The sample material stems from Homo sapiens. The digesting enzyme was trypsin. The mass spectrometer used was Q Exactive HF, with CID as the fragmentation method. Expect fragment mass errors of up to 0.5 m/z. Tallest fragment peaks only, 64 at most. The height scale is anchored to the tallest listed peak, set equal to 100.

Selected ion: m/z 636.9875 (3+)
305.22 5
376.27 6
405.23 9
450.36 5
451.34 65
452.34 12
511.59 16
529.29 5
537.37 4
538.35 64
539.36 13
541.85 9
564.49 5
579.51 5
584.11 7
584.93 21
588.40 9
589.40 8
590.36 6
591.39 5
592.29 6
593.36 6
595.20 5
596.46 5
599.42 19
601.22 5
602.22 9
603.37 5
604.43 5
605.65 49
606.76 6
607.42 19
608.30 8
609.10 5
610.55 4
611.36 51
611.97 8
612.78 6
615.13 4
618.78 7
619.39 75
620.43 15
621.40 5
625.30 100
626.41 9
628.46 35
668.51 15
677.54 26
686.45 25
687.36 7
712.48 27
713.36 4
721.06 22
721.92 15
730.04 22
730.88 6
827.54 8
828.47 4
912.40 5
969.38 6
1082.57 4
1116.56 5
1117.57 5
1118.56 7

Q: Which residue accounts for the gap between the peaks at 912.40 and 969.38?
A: The gap is 56.98, which matches glycine (G), residue mass 57.02.

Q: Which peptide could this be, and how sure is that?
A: VHTQETSEGLDSSSK(tmtpro)
Estimated confidence: near certain, 99%

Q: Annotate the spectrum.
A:
451.34	y1
538.35	y2
625.30	y3
712.48	y4
827.54	y5
595.20	b5
912.40	b8
969.38	b9
1082.57	b10
541.85	b10++
599.42	b11++
686.45	b13++
730.04	b14++
677.54	b13-H2O++
721.06	b14-H2O++
607.42	y9++ or y3-H2O
452.34	y1 isotope
539.36	y2 isotope
626.41	y3 isotope
713.36	y4 isotope
828.47	y5 isotope

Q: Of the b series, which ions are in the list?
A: b5, b8, b9, b10, b11, b13 and b14.